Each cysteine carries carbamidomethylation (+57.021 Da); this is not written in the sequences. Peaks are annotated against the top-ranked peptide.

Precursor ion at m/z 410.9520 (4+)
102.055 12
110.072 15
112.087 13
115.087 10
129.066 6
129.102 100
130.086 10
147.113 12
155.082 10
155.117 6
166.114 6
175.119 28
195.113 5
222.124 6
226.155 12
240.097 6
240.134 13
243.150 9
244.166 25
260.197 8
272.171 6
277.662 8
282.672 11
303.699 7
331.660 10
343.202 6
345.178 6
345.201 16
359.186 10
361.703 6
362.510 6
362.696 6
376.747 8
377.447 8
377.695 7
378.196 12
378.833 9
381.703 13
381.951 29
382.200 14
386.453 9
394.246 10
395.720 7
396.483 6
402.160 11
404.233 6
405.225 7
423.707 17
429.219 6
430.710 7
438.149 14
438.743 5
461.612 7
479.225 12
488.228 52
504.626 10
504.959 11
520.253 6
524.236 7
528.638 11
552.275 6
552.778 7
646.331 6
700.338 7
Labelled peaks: no ion series assigned
Peptide call: no confident match

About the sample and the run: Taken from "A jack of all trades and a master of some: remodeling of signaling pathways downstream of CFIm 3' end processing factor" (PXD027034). The material is from Homo sapiens. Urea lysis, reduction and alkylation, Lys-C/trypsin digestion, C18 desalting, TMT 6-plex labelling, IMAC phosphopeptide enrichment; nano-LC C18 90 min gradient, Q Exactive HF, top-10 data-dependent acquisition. MS instrument: Q Exactive HF.